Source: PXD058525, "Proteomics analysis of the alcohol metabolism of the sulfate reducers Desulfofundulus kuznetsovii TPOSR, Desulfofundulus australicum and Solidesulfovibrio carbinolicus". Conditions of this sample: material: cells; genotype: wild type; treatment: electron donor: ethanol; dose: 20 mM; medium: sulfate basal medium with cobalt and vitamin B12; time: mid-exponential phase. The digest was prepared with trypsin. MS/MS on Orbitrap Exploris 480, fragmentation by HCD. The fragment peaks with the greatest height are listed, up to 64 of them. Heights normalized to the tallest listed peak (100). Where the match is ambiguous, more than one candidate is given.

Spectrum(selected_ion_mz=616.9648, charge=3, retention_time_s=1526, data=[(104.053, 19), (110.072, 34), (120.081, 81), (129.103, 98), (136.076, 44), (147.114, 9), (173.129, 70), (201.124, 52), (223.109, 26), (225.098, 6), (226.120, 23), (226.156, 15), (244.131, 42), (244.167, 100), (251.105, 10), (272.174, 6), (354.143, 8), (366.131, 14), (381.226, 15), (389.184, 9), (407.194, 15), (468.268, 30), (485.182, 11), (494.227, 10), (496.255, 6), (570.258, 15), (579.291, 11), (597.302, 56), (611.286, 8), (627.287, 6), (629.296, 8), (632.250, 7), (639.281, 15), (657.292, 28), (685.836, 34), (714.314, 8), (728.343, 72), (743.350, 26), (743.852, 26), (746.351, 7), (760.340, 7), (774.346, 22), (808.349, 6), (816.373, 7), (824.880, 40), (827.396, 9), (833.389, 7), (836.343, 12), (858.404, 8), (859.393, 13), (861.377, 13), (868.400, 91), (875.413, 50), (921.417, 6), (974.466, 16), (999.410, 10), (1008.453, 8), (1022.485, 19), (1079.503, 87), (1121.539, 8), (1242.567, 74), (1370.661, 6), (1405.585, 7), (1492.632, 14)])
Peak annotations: 104.053 (imm(M)), 110.072 (imm(H)), 120.081 (imm(F)), 129.103 (y(1)-H2O), 136.076 (imm(Y)), 147.114 (y(1)), 173.129 (a(2)), 201.124 (b(2)), 223.109 (SY-CO internal), 225.098 (SH internal), 226.120 (y(4)-NH3^2), 226.156 (y(2)-H2O), 244.131 (DK internal), 244.167 (y(2)), 251.105 (SY internal), 354.143 (ESH internal), 366.131 (SYD internal), 381.226 (y(3)), 407.194 (YDK internal), 485.182 (MESH internal), 494.227 (SYDK internal), 496.255 (KYGF internal), 570.258 (YDKY internal), 579.291 (y(5)-H2O), 597.302 (y(5)), 611.286 (prec-NH3^3), 685.836 (y(11)^2), 728.343 (y(6)), 743.350 (y(12)^2), 743.852 (y(12)^2 13C), 816.373 (y(13)-NH3^2), 824.880 (y(13)^2), 827.396 (b(7)), 859.393 (y(14)-H2O^2), 868.400 (y(14)^2), 875.413 (y(7)), 974.466 (b(8)), 1022.485 (y(8)), 1079.503 (y(9)), 1121.539 (b(9)), 1242.567 (y(10)), 1370.661 (y(11))
Suggested sequence: ISYDKYGFFMESHPK
Chance of being right: 0.99
Not ruled out: none
PTMs: none
Chemical formula: C87H121N19O24S
Error: +9.4 ppm
Explained intensity: 85%
Cleavages seen: 13 of 14
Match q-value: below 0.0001
Observed mass: 1847.873 Da